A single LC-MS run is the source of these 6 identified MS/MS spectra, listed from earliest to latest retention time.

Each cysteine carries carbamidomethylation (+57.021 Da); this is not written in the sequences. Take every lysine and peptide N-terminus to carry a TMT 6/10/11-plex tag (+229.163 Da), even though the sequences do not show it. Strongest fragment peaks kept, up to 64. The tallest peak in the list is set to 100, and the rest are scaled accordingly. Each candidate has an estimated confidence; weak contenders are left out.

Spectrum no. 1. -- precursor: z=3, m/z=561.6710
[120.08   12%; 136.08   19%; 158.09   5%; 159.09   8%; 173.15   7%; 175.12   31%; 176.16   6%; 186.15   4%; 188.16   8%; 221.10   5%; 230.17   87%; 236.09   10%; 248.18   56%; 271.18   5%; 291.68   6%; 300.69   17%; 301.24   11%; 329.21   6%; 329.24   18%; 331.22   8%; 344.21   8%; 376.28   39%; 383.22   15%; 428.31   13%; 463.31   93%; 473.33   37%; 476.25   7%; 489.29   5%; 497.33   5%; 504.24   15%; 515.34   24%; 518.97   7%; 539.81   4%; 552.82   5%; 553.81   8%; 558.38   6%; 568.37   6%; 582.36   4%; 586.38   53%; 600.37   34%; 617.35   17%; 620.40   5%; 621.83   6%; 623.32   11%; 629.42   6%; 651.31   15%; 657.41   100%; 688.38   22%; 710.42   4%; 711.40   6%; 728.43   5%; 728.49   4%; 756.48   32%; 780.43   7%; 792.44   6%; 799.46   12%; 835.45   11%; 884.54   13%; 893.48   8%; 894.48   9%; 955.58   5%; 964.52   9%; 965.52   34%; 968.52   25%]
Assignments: y1 (376.28) | y2 (463.31) | y3 (600.37) | y3(2+) (300.69) | y4 (728.43) | y5 (799.46) | b1 (329.24) | b2 (428.31) | b3 (515.34) | b4 (586.38) | b5 (657.41) | b6 (756.48) | b7 (884.54) | b8 (955.58) | y3-18 (582.36) | y3-18(2+) (291.68) | y4-18 (710.42) | y4-17 (711.40) | b3-18 (497.33) | b4-18 (568.37) | a1 (301.24) | a4 (558.38) | a5 (629.42) | a6 (728.49) | cleaved tag (230.17)
Interpretation: VVSAAVQAQHSK - 99%
PTMs: only the fixed ones
Theoretical neutral mass: 1681.9881 Da
Error: +1.8 ppm
Organism: Mus musculus

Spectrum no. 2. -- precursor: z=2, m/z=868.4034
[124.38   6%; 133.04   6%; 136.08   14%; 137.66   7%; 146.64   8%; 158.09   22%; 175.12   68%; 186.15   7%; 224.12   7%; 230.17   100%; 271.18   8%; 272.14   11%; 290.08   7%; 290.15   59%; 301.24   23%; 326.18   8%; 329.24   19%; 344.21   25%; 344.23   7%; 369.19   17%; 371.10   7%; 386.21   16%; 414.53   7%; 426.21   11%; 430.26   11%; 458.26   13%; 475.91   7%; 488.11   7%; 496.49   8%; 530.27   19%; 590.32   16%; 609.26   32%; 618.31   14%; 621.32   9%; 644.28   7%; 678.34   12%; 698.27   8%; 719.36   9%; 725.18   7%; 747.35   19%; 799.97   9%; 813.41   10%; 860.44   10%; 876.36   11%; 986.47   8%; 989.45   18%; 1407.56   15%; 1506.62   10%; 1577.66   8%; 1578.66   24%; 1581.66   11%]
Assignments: y1 (175.12) | y4 (386.21) | y6 (530.27) | y9 (876.36) | y10 (989.45) | y13 (1407.56) | b1 (329.24) | b3 (618.31) | b4 (747.35) | b5 (860.44) | y1-17 (158.09) | y3-17 (272.14) | y4-17 (369.19) | y5-17 (426.21) | a1 (301.24) | a3 (590.32) | a4 (719.36) | immonium C(cam) (133.04) | cleaved tag (230.17)
Interpretation: VCEELGCESGPGGR - 99%
PTMs: only the fixed ones
Theoretical neutral mass: 1734.7868 Da
Error: +3.1 ppm
Organism: Mus musculus

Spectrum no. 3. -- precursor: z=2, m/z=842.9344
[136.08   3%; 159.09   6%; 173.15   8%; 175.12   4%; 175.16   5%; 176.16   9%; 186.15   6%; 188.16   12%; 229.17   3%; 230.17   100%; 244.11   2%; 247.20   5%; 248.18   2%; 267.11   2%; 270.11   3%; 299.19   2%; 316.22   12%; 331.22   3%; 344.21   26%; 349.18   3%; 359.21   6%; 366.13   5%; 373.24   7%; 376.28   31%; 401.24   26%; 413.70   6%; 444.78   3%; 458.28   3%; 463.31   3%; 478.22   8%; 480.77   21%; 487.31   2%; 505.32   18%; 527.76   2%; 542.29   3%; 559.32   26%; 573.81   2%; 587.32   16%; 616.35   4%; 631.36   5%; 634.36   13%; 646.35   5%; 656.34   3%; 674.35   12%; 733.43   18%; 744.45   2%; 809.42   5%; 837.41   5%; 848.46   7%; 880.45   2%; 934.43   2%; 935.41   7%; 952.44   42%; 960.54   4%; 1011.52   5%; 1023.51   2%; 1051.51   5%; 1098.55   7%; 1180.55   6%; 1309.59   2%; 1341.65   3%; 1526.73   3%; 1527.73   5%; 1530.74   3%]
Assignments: y1 (376.28) | y2 (505.32) | y3 (634.36) | y4 (733.43) | y5 (848.46) | y6 (1011.52) | y7 (1098.55) | y9 (1341.65) | b1 (344.21) | b2 (401.24) | b3 (587.32) | b4 (674.35) | b5 (837.41) | b6 (952.44) | b7 (1051.51) | b8 (1180.55) | b9 (1309.59) | y2-18 (487.31) | y3-18 (616.35) | b4-18 (656.34) | b6-18 (934.43) | b6-17 (935.41) | a1 (316.22) | a2 (373.24) | a3 (559.32) | a4 (646.35) | a5 (809.42) | a7 (1023.51) | int(GW) (244.11) | int(SYD) (366.13) | immonium Y (136.08) | immonium W (159.09) | cleaved tag (230.17)
Interpretation: NGWSYDVEEK - 99%
PTMs: only the fixed ones
Theoretical neutral mass: 1683.8510 Da
Error: +1.9 ppm
Organism: Mus musculus

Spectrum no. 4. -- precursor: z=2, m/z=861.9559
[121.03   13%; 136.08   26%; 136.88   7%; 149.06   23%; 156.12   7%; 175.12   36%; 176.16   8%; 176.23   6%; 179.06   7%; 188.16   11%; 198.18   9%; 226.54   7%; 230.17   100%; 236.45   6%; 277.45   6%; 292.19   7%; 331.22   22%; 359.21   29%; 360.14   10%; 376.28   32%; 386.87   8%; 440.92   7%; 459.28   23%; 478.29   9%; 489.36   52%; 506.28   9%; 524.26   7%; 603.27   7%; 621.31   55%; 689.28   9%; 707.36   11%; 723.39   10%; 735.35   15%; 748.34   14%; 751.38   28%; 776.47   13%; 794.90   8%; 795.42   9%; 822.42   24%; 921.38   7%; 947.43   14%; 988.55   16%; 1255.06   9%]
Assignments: y1 (376.28) | y2 (489.36) | y5 (776.47) | y7 (988.55) | b1 (359.21) | b2 (506.28) | b3 (621.31) | b4 (735.35) | b6 (947.43) | a1 (331.22) | a2 (478.29) | a4 (707.36) | cleaved tag (230.17)
Interpretation: EFDNPDTADLK - 99%
PTMs: only the fixed ones
Theoretical neutral mass: 1721.8878 Da
Error: +5.5 ppm
Organism: Mus musculus

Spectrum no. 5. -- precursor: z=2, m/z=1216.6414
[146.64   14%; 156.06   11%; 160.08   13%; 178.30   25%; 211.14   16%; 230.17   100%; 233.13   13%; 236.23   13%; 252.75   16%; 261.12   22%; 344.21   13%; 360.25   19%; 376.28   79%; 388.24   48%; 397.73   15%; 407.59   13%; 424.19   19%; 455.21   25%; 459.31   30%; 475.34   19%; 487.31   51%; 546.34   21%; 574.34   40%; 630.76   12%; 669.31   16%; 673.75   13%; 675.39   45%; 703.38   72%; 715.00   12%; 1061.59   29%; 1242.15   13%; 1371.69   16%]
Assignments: y1 (376.28) | y2 (475.34) | y6 (1061.59) | b2 (388.24) | b3 (487.31) | b4 (574.34) | b5 (703.38) | b11 (1371.69) | a2 (360.25) | a3 (459.31) | a4 (546.34) | a5 (675.39) | int(PL) (211.14) | int(PY-28) (233.13) | int(PY) (261.12) | int(PYY) (424.19) | int(PLED) (455.21) | int(PLEDVD) (669.31) | cleaved tag (230.17)
Interpretation: GTVSEPLEDVDPYYYVK - 90%
PTMs: only the fixed ones
Theoretical neutral mass: 2431.2565 Da
Error: +4.8 ppm

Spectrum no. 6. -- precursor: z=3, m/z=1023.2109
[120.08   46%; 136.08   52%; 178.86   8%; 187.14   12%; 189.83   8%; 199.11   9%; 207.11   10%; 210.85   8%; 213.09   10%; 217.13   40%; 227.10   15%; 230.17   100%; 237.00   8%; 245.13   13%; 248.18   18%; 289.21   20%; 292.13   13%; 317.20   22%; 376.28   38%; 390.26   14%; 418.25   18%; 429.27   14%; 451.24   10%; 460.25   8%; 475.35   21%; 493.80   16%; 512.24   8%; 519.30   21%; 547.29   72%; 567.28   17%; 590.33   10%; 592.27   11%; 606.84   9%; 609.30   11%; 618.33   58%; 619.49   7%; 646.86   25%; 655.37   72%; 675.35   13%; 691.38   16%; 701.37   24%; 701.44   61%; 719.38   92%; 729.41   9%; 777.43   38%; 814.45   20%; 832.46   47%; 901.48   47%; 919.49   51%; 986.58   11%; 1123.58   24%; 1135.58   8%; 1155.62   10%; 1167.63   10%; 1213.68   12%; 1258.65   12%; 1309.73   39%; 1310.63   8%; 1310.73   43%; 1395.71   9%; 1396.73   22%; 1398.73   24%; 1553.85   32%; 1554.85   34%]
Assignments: y1 (376.28) | y2 (475.35) | y4 (701.44) | y5(2+) (429.27) | y6 (986.58) | y6(2+) (493.80) | y8(2+) (606.84) | y9 (1309.73) | y9(2+) (655.37) | y11 (1553.85) | y11(2+) (777.43) | b1 (317.20) | b2 (418.25) | b3 (547.29) | b4 (618.33) | b5 (719.38) | b6 (832.46) | b7 (919.49) | b9 (1123.58) | y9-17(2+) (646.86) | b5-18 (701.37) | b6-18 (814.45) | b7-18 (901.48) | a1 (289.21) | a2 (390.26) | a3 (519.30) | a4 (590.33) | a5 (691.38) | int(PE-28) (199.11) | int(DP) (213.09) | int(PF-28) (217.13) | int(PE) (227.10) | int(PF) (245.13) | int(SFG) (292.13) | int(PEER) (512.24) | int(PPEER) (609.30) | immonium F (120.08) | immonium Y (136.08) | cleaved tag (230.17) | y9 13C (1310.73) | y11 13C (1554.85)
Interpretation: STEATLSFGYLDPFPPEERPEVK - 99%
PTMs: only the fixed ones
Theoretical neutral mass: 3066.5956 Da
Error: +5.0 ppm
Organism: Mus musculus

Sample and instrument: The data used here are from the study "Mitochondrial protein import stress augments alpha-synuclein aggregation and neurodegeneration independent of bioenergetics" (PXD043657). The sample was prepared from Mus musculus. Recorded for this sample: material: spinal cord, Triton X-100 insoluble fraction; extract: 0.5% Triton X-100 insoluble fraction. Digested with trypsin. The mass spectrometer was Orbitrap Fusion Lumos.